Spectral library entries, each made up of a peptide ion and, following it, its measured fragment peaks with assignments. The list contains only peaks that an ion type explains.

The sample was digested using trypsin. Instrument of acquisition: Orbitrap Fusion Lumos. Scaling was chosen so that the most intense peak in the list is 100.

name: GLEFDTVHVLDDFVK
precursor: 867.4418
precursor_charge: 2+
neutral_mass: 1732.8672
moz: [102.054,110.071,120.081,129.102,130.086,143.118,147.113,171.113,209.139,215.139,225.123,237.133,243.134,246.181,263.101,282.144,300.154,393.249,463.217,465.243,508.276,623.303,736.385,835.456,899.427,972.513,998.493,1071.584,1341.625,1434.731,1488.698,1733.884]
rel_int: [12,17,40,19,25,91,39,57,8,17,37,18,14,22,9,8,67,13,8,9,21,15,43,35,26,100,27,16,12,16,15,21]
ann: ["Imm-E","Imm-H","Imm-F","y1-H2O","y1-NH3","a2","y1","b2","int(VH-CO)","int(LE-CO)","int(LE-H2O)","int(VH)","int(LE)","y2","int(FD)","b3-H2O","b3","y3","int(FDTV)","int(HVLD)","y4","y5","y6","y7","b8","y8","b9","y9","b12","y12","b13","precursor"]
Posterior probability: 99%

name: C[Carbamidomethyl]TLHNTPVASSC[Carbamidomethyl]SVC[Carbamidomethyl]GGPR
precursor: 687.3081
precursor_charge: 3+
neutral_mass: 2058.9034
moz: [110.071,133.043,169.133,175.119,197.128,248.071,255.144,262.086,272.171,329.192,369.189,386.215,412.690,462.228,512.234,529.221,546.244,626.273,645.312,709.308,727.319,732.343,806.363,892.375,923.444,979.408,994.483,1049.422,1063.493,1066.438,1137.467]
rel_int: [5,17,9,4,6,8,7,4,5,7,5,30,6,4,4,6,73,17,38,29,100,98,23,69,36,49,21,7,9,55,46]
ann: ["Imm-H","a1","int(PV-CO)","y1","int(PV)","int(SC[Carbamidomethyl])","y2-NH3","b2","y2","y3","y4-NH3","y4","b7²⁺","b8²⁺","b4","y5-NH3","y5","b5","y6","b6-H2O","b6","y7","b7-H2O","y8","b8","y9","b9","y10-NH3","b10-H2O","y10","y11"]
Posterior probability: 99%